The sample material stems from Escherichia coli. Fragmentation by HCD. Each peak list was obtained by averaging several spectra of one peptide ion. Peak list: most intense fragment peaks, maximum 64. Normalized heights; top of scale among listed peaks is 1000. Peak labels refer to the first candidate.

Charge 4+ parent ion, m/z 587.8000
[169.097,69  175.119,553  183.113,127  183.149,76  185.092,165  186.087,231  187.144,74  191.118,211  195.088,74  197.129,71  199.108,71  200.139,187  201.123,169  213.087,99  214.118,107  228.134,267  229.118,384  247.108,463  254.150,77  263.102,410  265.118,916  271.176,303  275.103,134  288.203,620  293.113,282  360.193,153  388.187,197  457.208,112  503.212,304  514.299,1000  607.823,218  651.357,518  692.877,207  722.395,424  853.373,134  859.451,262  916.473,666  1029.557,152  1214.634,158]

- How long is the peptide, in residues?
  22 residues.

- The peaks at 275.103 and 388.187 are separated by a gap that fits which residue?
  A residue mass of 113.084, that of leucine or isoleucine (L/I), matches the observed gap of 113.084.

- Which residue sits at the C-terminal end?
  Arginine (R)

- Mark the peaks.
  175.119: y1 | 186.087: NA internal | 195.088: GH internal | 201.123: ID-CO internal | 214.118: VN internal | 228.134: GGI internal | 229.118: ID internal | 247.108: a2 | 263.102: DF internal | 271.176: y2-NH3 | 275.103: b2 | 288.203: y2 | 360.193: a3 | 388.187: b3 | 503.212: b4 | 514.299: y4 | 607.823: y11++ | 651.357: y5 | 692.877: y13++ | 722.395: y6 | 859.451: y7 | 916.473: y8 | 1029.557: y9 | 1214.634: y11

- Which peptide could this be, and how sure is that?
  E[Glu->pyro-Glu]YIDFSGGIAVNALGHAHPELR
Estimated confidence: 99%

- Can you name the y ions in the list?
  y1, y2, y4, y5, y6, y7, y8, y9, y11 and y13.

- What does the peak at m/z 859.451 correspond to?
  What appears at m/z 859.451 is y7, namely the last 7 residues (HAHPELR), charge 1+.